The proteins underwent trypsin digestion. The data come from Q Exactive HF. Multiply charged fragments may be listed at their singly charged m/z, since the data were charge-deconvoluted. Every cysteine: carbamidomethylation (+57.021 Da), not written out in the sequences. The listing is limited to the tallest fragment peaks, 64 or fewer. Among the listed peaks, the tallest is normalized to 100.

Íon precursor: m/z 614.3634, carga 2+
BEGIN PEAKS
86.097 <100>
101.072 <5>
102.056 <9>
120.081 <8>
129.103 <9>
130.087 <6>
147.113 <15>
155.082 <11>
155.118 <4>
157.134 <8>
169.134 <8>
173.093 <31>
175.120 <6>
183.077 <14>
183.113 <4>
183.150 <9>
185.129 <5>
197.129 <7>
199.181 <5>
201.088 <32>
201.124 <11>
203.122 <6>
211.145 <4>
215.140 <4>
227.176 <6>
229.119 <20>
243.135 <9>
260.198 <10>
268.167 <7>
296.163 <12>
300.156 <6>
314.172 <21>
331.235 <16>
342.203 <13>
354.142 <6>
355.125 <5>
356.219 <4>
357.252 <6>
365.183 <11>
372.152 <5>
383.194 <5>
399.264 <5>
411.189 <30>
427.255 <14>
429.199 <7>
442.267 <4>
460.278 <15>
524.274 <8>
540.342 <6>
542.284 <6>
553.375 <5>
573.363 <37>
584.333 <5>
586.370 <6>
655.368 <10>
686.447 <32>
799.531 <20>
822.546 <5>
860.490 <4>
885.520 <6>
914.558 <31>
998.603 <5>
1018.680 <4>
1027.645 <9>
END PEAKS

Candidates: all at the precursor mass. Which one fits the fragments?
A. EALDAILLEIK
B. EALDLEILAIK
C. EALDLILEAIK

EALDLILEAIK (C).

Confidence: 99%
Annotated peaks: immonium L/I 86.097, a(1)+ 102.056, y(1)-H2O+ 129.103, y(1)-NH3+ 130.087, y(1)+ 147.113, internal AL-CO 157.134, a(2)+ 173.093, b(2)-H2O+ 183.077, internal AL 185.129, internal LI-CO 199.181, b(2)+ 201.088, internal LD-CO 201.124, internal LE-CO 215.140, internal LI 227.176, internal LD 229.119, internal LE 243.135, y(2)+ 260.198, b(3)-H2O+ 296.163, internal ALD 300.156, b(3)+ 314.172, y(3)+ 331.235, internal LDL 342.203, internal ILE 356.219, b(4)-H2O+ 411.189, internal ILEA 427.255, b(4)+ 429.199, y(4)-H2O+ 442.267, y(4)+ 460.278, b(5)-H2O+ 524.274, b(5)+ 542.284, y(5)+ 573.363, b(6)+ 655.368, y(6)+ 686.447, y(7)+ 799.531, y(8)+ 914.558, y(9)+ 1027.645